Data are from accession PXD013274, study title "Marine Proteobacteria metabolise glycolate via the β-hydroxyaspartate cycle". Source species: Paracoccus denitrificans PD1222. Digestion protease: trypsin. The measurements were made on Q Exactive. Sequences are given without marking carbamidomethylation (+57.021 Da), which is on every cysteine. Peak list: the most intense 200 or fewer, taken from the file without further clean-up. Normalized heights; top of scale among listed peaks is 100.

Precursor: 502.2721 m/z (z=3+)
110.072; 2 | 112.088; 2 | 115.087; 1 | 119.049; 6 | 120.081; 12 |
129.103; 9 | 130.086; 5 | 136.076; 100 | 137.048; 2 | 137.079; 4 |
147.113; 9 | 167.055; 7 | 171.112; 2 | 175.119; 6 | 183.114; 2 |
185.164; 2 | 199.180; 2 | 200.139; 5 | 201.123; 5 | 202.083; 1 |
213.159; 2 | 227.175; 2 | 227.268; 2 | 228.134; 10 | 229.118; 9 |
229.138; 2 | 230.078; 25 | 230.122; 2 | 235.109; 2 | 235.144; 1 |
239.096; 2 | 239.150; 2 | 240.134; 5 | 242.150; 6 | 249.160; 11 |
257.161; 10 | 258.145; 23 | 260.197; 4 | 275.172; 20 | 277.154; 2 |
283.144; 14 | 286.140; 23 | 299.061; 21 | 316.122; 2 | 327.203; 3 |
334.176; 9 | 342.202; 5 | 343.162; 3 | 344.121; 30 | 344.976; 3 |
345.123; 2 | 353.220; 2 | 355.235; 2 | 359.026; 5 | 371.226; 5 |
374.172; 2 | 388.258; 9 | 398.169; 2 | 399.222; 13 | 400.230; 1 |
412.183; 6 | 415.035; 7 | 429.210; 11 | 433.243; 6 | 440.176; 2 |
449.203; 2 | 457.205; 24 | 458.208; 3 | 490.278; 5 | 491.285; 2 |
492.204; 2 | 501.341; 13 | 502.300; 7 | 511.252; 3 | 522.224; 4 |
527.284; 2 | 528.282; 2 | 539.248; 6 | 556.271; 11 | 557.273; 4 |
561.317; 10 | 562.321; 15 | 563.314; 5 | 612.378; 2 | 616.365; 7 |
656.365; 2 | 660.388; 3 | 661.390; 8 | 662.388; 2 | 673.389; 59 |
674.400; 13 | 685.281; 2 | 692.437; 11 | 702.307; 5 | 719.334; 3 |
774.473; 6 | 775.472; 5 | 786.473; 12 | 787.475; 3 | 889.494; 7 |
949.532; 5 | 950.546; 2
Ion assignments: 147.113 -> y1 +K, 275.172 -> y2 +Q, 388.258 -> y3 +I, 616.365 -> y5 +DL, 673.389 -> y6 +G, 786.473 -> y7 +I, 949.532 -> y8 +Y, 230.078 -> b2 +ND, 344.121 -> b3 +N, 457.205 -> b4 +I, 556.271 -> b5 +V, 719.334 -> b6 +Y, 129.103 -> y1-H2O, 130.086 -> y1-NH3, 257.161 -> y2-H2O, 258.145 -> y2-NH3, 371.226 -> y3-NH3, 656.365 -> y6-NH3, 440.176 -> b4-NH3, 539.248 -> b5-NH3, 702.307 -> b6-NH3, 202.083 -> a2, 316.122 -> a3, 429.210 -> a4, 528.282 -> a5, 171.112 -> internal-IG, 185.164 -> internal-IV-CO, 199.180 -> internal-LI-CO, 200.139 -> internal-NI-CO, 201.123 -> internal-DL-CO, 213.159 -> internal-IV, 227.175 -> internal-LI, 228.134 -> internal-NI, 229.118 -> internal-DL, 242.150 -> internal-IQ, 249.160 -> internal-YI-CO, 277.154 -> internal-YI, 286.140 -> internal-IGD, 327.203 -> internal-NIV, 334.176 -> internal-YIG, 342.202 -> internal-DLI, 343.162 -> internal-DNI, 355.235 -> internal-LIQ, 399.222 -> internal-IGDL, 433.243 -> internal-VYIG, 449.203 -> internal-YIGD, 136.076 -> Imm-Y, 137.079 -> Imm-Y isotope, 229.138 -> internal-NI isotope, 230.122 -> internal-DL isotope, 345.123 -> b3 isotope, 458.208 -> b4 isotope, 557.273 -> b5 isotope, 787.475 -> y7 isotope
First choice: NDNIVYIGDLIQK
Conf.: 99%
Modified residues: none | Molecular formula: C67H109N17O22 | Precursor error: +0.8 ppm | Bond coverage: 10 of 12 | From protein: DNA-directed RNA polymerase subunit alpha (rpoA, A1B052) | Position in protein: 273-285 | Taxon: Paracoccus denitrificans | Measured neutral mass: 1503.794 Da